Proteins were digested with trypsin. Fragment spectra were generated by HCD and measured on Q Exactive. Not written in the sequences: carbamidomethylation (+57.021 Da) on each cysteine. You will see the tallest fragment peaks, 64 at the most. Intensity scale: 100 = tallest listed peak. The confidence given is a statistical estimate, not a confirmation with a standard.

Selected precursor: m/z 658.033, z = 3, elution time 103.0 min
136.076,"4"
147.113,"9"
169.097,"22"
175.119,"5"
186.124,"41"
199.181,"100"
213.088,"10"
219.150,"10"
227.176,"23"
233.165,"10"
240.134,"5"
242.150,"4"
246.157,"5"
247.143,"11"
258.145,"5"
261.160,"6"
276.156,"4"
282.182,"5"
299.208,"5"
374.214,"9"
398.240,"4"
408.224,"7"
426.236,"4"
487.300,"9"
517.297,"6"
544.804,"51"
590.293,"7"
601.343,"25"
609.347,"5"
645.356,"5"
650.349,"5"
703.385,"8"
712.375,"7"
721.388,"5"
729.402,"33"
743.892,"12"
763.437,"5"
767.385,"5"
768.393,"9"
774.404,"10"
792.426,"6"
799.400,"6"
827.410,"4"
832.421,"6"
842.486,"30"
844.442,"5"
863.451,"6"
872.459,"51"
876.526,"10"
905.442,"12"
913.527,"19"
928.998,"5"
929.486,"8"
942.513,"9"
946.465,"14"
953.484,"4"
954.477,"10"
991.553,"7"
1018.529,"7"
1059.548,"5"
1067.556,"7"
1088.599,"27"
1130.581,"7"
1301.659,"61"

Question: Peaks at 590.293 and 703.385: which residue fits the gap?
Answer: The peaks are 113.092 apart, matching leucine or isoleucine (L/I) with residue mass 113.084.

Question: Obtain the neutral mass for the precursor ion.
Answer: Multiplying (m/z − 1.00728) by 3 gives a neutral mass of 1971.077 Da.

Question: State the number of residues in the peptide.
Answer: The peptide is 18 residues long.

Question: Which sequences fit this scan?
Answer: IFGGSQIENLALQNIQAR
P(correct): 0.90

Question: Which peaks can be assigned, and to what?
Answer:
175.119 → y1
233.165 → a2
246.157 → y2
261.160 → b2
374.214 → y3
487.300 → y4
590.293 → b6
601.343 → y5
703.385 → b7
712.375 → y6-NH3
729.402 → y6
832.421 → b8
842.486 → y7
913.527 → y8
946.465 → b9
1059.548 → b10
1130.581 → b11

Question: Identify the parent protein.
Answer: Glutamine-dependent NAD(+) synthetase (QNS1, P38795), residues 475 to 492.